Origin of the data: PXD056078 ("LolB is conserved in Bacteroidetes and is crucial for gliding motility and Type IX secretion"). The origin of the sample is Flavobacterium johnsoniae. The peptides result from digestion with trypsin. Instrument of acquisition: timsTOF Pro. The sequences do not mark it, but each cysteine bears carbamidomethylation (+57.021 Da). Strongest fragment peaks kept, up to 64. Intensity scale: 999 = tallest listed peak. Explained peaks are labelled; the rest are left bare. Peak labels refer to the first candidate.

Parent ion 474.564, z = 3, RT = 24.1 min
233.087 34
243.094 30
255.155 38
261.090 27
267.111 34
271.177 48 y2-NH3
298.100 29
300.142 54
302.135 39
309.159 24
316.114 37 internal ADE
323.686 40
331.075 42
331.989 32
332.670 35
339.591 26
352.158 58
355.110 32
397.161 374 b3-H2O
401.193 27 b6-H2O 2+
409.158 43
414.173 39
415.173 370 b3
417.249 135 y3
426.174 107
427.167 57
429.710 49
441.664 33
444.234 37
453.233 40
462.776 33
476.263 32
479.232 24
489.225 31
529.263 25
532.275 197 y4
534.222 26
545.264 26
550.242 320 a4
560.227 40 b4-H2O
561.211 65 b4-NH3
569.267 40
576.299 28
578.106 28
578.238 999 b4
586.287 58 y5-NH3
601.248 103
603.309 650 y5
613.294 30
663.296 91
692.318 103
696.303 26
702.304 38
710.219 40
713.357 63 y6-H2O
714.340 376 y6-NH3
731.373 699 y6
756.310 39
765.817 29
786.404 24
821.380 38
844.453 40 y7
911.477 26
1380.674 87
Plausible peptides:
  HYNYIQADEIR, probability 0.99
Modifications: none; Monoisotopic mass: 1420.6735 Da; Matched intensity: 70%; Cleavages seen: 6 of 10; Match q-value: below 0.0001; Protein match: Putative porin (SAMN05444388_11364, A0A1M5UA42); Protein positions: 120-130; Precursor neutral mass: 1420.670 Da; Residues whose order the peaks leave open: H1-N3, E9-R11